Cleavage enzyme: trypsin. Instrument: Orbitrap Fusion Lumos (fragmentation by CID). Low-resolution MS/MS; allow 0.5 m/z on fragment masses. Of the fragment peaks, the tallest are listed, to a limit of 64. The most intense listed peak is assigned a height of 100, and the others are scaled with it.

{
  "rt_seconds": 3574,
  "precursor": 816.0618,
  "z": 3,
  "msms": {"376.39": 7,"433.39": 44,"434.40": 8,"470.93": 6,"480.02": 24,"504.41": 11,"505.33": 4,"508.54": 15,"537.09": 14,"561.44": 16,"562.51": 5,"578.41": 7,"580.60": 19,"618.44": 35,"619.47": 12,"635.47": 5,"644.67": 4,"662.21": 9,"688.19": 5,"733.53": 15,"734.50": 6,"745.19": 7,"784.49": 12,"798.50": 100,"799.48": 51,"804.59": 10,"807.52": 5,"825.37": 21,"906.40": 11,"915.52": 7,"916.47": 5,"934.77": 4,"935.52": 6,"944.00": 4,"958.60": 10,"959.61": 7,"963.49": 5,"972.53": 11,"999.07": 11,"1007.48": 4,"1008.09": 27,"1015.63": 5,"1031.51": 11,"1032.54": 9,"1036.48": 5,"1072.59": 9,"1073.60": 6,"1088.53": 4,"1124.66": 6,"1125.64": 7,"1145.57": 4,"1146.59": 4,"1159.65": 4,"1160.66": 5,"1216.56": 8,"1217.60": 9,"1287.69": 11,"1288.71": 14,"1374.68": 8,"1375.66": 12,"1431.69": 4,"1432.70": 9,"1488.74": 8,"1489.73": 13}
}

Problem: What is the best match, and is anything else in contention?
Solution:
* (+229.16)-GYQGYPGGDYSGGPQDGGAGK(+229.16) - firm

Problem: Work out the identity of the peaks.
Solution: y1 (376.39), y2 (433.39), y3 (504.41), y4 (561.44), y5 (618.44), y6 (733.53), y8 (958.60), y8++ (480.02), y9 (1015.63), y9++ (508.54), y10 (1072.59), y10++ (537.09), y11 (1159.65), y11++ (580.60), y12++ (662.21), y16++ (825.37), y19++ (999.07), b3 (578.41), b5 (798.50), b9 (1124.66), b10 (1287.69), b11 (1374.68), b12 (1431.69), b13 (1488.74), b19++ (1007.48), b14-H2O++ (784.49), y2 isotope (434.40), y3 isotope (505.33), y4 isotope (562.51), y5 isotope (619.47), y6 isotope (734.50), b5 isotope (799.48), y8 isotope (959.61), y10 isotope (1073.60)

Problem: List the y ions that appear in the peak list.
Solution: y1, y2, y3, y4, y5, y6, y8, y9, y10, y11, y12, y16 and y19.

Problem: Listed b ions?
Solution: b3, b5, b9, b10, b11, b12, b13 and b19.

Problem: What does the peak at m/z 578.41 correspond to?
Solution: Identity of m/z 578.41: b3 - the first 3 residues (GYQ), charge 1+.